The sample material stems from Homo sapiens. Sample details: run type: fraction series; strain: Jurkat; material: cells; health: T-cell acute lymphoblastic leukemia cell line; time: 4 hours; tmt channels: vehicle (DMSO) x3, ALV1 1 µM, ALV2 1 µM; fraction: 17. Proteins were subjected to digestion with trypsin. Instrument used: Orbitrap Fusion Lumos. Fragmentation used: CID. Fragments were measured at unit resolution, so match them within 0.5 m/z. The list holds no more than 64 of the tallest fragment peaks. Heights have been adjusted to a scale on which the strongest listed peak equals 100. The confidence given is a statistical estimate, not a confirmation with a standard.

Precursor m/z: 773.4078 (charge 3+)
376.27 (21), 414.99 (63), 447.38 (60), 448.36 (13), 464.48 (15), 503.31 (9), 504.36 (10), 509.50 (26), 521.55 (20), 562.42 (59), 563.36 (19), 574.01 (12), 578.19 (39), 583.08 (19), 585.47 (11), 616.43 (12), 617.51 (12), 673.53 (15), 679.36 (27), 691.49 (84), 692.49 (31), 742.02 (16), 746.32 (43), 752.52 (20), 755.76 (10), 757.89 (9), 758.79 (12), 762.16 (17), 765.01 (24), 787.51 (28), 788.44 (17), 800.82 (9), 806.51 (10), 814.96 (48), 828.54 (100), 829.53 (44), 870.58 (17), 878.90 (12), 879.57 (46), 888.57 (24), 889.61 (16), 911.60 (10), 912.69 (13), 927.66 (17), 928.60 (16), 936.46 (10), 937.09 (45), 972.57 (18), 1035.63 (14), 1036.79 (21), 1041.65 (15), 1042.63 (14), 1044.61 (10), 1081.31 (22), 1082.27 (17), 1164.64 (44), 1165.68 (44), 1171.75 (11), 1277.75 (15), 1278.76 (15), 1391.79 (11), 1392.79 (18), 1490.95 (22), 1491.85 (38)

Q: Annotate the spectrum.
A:
mz,ion
376.27,y1
414.99,y5++
447.38,y2
448.36,y2 M+1
464.48,y6++
521.55,y7++
562.42,y3
563.36,y3 M+1
574.01,b8-H2O++
578.19,y8++
583.08,b8++
585.47,b3
616.43,y14+++
691.49,y4
692.49,y4 M+1
746.32,b11++
787.51,b5
788.44,b5 M+1
828.54,y5
829.53,y5 M+1
878.90,b13++
888.57,b6
889.61,b6 M+1
927.66,y6 or b14-H2O++
936.46,b14++
1035.63,b7
1041.65,y7
1164.64,b8
1277.75,b9
1278.76,b9 M+1
1391.79,b10
1490.95,b11

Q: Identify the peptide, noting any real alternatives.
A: (+229.16)-QNLSDTFEINVHEDAK(+229.16)
Conf.: almost certain, 99%

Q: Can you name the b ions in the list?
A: b3, b5, b6, b7, b8, b9, b10, b11, b13 and b14.

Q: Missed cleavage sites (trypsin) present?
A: Zero missed sites.

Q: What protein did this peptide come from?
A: Serine/threonine-protein kinase Nek1 (NEK1, Q96PY6), residues 730 to 745.